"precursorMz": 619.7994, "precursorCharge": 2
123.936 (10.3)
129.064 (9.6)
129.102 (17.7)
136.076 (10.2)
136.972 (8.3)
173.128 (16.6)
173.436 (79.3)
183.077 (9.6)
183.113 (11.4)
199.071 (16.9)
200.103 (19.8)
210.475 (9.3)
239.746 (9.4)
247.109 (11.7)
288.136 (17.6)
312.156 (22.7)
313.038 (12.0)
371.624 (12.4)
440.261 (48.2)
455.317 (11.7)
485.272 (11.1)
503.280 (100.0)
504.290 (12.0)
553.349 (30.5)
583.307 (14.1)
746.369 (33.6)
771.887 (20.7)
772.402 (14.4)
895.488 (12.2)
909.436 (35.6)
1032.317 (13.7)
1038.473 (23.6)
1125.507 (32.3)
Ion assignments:
503.280 → y5
746.369 → y7 +NE
909.436 → y8 +Y
1038.473 → y9 +E
1125.507 → y10 +S
129.102 → y1-18
485.272 → y5-18
183.113 → b2-18
312.156 → b3-18
173.128 → a2
136.076 → imm(Y)
Peptide call: LSEYNEPGTTK
How sure: high
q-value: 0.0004; Taxon: Mus musculus; Residues the ladder does not order: N5-E6, P7-K11

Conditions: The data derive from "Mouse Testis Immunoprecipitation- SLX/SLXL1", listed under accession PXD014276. The sample material stems from Mus musculus. Conditions of this sample: material: testis lysate; treatment: SLX/SLXL1 antibody immunoprecipitation. The peptides come from proteins digested with trypsin. Fragmentation by HCD.